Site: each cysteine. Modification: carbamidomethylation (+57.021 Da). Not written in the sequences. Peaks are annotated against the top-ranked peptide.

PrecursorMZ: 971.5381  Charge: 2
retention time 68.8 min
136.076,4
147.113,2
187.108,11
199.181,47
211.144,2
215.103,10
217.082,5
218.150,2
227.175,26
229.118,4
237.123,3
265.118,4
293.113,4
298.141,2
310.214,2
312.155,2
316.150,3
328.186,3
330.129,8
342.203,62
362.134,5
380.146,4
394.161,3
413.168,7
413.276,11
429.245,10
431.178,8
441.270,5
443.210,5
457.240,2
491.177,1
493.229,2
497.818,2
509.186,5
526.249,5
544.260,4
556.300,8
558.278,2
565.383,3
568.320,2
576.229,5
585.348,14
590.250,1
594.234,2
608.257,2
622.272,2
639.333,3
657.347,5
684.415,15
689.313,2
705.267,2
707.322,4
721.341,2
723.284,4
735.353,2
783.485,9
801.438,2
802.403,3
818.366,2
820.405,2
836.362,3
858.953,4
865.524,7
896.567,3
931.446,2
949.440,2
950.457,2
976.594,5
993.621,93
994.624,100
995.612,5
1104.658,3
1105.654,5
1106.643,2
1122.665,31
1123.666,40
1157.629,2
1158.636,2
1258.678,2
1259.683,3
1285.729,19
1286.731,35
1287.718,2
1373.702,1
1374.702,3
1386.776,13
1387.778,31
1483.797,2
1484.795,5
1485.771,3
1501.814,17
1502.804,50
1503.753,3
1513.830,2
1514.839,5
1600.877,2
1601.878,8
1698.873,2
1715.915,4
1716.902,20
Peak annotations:
m/z 147.113: y1
m/z 218.150: y2
m/z 429.245: y4
m/z 585.348: y5
m/z 684.415: y6
m/z 783.485: y7
m/z 896.567: y8
m/z 993.621: y9
m/z 1122.665: y10
m/z 1285.729: y11
m/z 1386.776: y12
m/z 1501.814: y13
m/z 1600.877: y14
m/z 1715.915: y15
m/z 227.175: b2
m/z 342.203: b3
m/z 441.270: b4
m/z 556.300: b5
m/z 657.347: b6
m/z 820.405: b7
m/z 1513.830: b13
m/z 568.320: y5-NH3
m/z 976.594: y9-NH3
m/z 1104.658: y10-H2O
m/z 1483.797: y13-H2O
m/z 1698.873: y15-NH3
m/z 639.333: b6-H2O
m/z 802.403: b7-H2O
m/z 931.446: b8-H2O
m/z 199.181: a2
m/z 413.276: a4
m/z 187.108: int(DV-CO)
m/z 211.144: int(PL)
m/z 215.103: int(DV)
m/z 217.082: int(DT)
m/z 229.118: int(ID)
m/z 237.123: int(TY-CO)
m/z 265.118: int(TY)
m/z 293.113: int(YE)
m/z 298.141: int(VDT-H2O)
m/z 310.214: int(PLV)
m/z 316.150: int(VDT)
m/z 328.186: int(IDV)
m/z 330.129: int(DVD)
m/z 362.134: int(DTY-H2O)
m/z 380.146: int(DTY)
m/z 394.161: int(TYE)
m/z 431.178: int(DVDT)
m/z 509.186: int(DTYE)
m/z 565.383: int(PLVVR)
m/z 136.076: Y immonium
m/z 994.624: y9 iso1
m/z 1123.666: y10 iso1
Candidate: LIDVDTYEPLVVRPNAK
Certainty: 99%
Also possible: none
Formula: C88H144N22O27; Monoisotopic mass: 1941.0571 Da; Mass error: +2.3 ppm; Intensity explained: 71%; Backbone bonds with an ion: 14 of 16; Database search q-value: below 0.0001; Measured neutral mass: 1941.062 Da; Residues the ladder does not order: P14-N15

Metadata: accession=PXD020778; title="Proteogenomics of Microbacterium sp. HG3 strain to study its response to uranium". Biological source: Microbacterium sp. Recorded for this sample: strain: HG3. The protein sample was treated with trypsin for digestion. These spectra were measured on Q Exactive HF.